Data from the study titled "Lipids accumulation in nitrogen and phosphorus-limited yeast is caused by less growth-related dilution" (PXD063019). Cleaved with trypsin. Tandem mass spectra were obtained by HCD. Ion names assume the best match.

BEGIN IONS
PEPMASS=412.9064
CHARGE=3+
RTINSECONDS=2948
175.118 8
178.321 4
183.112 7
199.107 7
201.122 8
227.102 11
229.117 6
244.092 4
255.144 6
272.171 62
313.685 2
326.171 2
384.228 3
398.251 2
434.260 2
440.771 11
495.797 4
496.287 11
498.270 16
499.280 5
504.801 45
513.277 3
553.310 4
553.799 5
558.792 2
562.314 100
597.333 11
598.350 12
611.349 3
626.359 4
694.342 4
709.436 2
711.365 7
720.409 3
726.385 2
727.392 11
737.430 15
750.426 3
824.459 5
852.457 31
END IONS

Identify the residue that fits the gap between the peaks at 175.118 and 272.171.
Observed 97.053, residue mass 97.053, matched to proline (P).

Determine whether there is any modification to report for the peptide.
No, nothing to report.

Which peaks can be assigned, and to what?
562.31 is y9++ | 272.17 is y2 | 504.80 is y8++ | 498.27 is y4 | 496.29 is y8-NH3++ | 227.10 is internal PE | 440.77 is y7++ | 201.12 is a2 | 175.12 is y1 | 199.11 is internal PE-CO | 229.12 is b2 | 255.14 is y2-NH3 | 553.80 is y9-NH3++ | 553.31 is y9-H2O++ | 626.36 is b5 | 244.09 is internal DQ | 495.80 is y8-H2O++ | 750.43 is y6-NH3 | 611.35 is y5 | 384.23 is y6++ | 513.28 is internal DQIR | 398.25 is internal QIR | 313.69 is b5++

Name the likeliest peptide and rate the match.
LDQIRLPEPR
Match confidence: confident
Competing matches: -

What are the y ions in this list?
y1, y2, y4, y5, y6, y7, y8 and y9.